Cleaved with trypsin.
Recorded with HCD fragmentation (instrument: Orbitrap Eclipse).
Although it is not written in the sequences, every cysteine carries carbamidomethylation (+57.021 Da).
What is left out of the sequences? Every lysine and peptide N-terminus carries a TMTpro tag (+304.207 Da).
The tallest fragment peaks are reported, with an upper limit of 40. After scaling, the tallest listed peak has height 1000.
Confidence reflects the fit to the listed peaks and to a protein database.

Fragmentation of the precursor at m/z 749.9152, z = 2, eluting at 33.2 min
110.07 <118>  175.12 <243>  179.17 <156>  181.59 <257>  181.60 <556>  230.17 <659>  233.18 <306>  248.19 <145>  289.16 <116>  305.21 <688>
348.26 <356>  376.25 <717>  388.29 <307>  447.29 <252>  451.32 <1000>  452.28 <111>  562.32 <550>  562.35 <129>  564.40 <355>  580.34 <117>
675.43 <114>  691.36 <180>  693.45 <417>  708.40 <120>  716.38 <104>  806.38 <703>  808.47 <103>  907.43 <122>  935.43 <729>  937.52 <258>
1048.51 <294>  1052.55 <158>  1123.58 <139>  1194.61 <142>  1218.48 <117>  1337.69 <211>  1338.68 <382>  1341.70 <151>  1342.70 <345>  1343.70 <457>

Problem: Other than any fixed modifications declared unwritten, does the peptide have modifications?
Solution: No, nothing to report.

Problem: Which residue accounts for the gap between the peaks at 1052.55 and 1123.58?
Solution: They sit 71.03 apart, and that matches alanine (A) (residue mass 71.04).

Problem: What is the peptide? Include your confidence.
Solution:
1. AADEDELK [99%]

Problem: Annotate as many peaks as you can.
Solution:
- whole tag, 305.21
- a1, 348.26
- b1, 376.25
- b2, 447.29
- y1, 451.32
- b3, 562.32
- y2, 564.40
- y3-18, 675.43
- b4, 691.36
- y3, 693.45
- b5, 806.38
- y4, 808.47
- a6, 907.43
- b6, 935.43
- y5, 937.52
- b7, 1048.51
- y6, 1052.55
- y7, 1123.58

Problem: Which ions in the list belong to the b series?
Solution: b1, b2, b3, b4, b5, b6 and b7.

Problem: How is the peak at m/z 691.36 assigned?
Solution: The peak at m/z 691.36 is the ion b4, which here means the first 4 residues (AADE), charge 1+.

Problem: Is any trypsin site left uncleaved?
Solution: Count: 0.

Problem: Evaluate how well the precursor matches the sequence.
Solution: -0.9 ppm, based on a calculated m/z of 749.9159.